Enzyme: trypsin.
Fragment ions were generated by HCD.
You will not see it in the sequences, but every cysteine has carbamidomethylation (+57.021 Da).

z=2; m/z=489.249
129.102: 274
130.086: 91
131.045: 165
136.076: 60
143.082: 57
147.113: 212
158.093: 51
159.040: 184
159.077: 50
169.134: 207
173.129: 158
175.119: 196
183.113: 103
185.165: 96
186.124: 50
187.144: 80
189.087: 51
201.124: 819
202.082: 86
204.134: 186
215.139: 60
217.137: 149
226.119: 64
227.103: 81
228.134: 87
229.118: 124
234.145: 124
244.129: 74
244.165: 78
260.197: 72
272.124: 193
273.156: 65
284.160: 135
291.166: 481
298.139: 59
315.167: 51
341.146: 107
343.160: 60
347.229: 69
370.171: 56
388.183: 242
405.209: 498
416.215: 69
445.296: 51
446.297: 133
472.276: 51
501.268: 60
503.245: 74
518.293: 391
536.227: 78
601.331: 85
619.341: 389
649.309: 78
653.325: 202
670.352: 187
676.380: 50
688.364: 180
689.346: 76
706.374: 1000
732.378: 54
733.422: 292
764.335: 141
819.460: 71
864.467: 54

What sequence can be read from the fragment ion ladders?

The precursor has m/z 489.249 and charge 2+, which gives a neutral mass of 976.483 Da.

y ions, from the C-terminus, starting at water plus a proton (19.018):
y1 147.113: +128.095 = K
y2 204.134: +57.021 = G
y3 291.166: +87.032 = S
y4 405.209: +114.043 = N
y5 518.293: +113.084 = L/I
y6 619.341: +101.048 = T
y7 706.374: +87.033 = S
y8 819.460: +113.086 = L/I
From the last y ion up to MH+: 158.03 = D with the terminal +43.01

Starting from a proton (1.007), the b series reads from the N-terminus:
b1 159.040: +158.033 = D with the terminal +43.01
b2 272.124: +113.084 = L/I

The assignment is [Carbamyl]-DISTLNSGK, and calculation gives its mass as 976.483 Da. Telling L from I takes more than these masses.

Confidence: almost certain
Marked peaks: 129.10 (y1-H2O), 130.09 (y1-NH3), 131.05 (a1), 147.11 (y1), 159.04 (b1), 173.13 (int(IS-CO)), 183.11 (int(IS-H2O)), 186.12 (y2-H2O), 187.14 (int(TL-CO)), 189.09 (int(ST)), 201.12 (int(IS)), 202.08 (int(NS)), 204.13 (y2), 215.14 (int(TL)), 228.13 (int(LN)), 244.13 (a2), 272.12 (b2), 273.16 (y3-H2O), 291.17 (y3), 315.17 (int(LNS)), 341.15 (b3-H2O), 388.18 (y4-NH3), 405.21 (y4), 416.22 (int(STLN)), 501.27 (y5-NH3), 518.29 (y5), 601.33 (y6-H2O), 619.34 (y6), 688.36 (y7-H2O), 689.35 (y7-NH3), 706.37 (y7), 819.46 (y8)